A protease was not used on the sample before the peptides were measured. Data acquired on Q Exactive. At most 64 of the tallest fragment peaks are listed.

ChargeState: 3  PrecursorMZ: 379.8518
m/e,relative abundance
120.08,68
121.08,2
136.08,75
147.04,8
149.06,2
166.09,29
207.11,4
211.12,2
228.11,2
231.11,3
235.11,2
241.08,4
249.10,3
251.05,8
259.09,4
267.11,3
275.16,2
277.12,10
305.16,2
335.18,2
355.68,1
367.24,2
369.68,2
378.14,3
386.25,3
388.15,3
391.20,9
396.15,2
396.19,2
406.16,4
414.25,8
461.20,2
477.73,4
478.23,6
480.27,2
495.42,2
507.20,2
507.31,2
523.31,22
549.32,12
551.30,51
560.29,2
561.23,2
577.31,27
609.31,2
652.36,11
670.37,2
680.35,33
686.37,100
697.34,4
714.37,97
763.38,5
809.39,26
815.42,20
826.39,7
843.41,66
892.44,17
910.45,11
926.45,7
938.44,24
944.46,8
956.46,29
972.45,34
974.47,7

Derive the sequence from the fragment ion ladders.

For precursor m/z 379.8518 and charge 3+: neutral mass 1136.534 Da.

y fragments, read from the C-terminus, starting with one water and one proton (19.018):
y1 166.09: +147.07 = F
y 561.23: +395.14 = unidentified residues
y 974.47: +413.24 = unidentified residues
Step from the final y ion to the whole peptide (MH+): 163.07 = Y

Take a proton (1.007) as the start and read the b series from the N-terminus:
b2 235.11: +234.10 = possibly A + Y, or F + S, or H + P
b3 391.20: +156.09 = R
b5 577.31: +186.11 = possibly S + V
b6 714.37: +137.06 = H
b7 843.41: +129.04 = E
b8 972.45: +129.04 = E
Step from the final b ion to the whole peptide (MH+ - H2O): 147.08 = F

b 235.11 plus y 974.47 differs from the neutral mass plus two protons by 71.03 = A

These steps get as far as YAR[186.11]HEEF, leaving the gaps open.

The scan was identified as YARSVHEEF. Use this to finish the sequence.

186.11 Da is SV, whose residues add up to 186.100.
Total: 1136.525 Da calculated, 1136.534 Da from the precursor.

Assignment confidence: very high, 99%
Explained peaks:
- y1, 166.09
- y4, 561.23
- y8, 974.47
- b2, 235.11
- b3, 391.20
- b5, 577.31
- b6, 714.37
- b7, 843.41
- b8, 972.45
- y2-H2O, 277.12
- y3-H2O, 406.16
- y8-H2O, 956.46
- b4-NH3^2, 231.11
- b5-NH3, 560.29
- b6-NH3, 697.34
- b7-NH3, 826.39
- b8-H2O^2, 477.73
- a2, 207.11
- a5, 549.32
- a6, 686.37
- a7, 815.42
- a8, 944.46
- internal EE-H2O, 241.08
- internal HE-H2O, 249.10
- internal EE, 259.09
- internal HE, 267.11
- internal HEE-H2O, 378.14
- internal HEE, 396.15
- internal ARSV, 414.25
- internal RSVH, 480.27
- imm Y, 136.08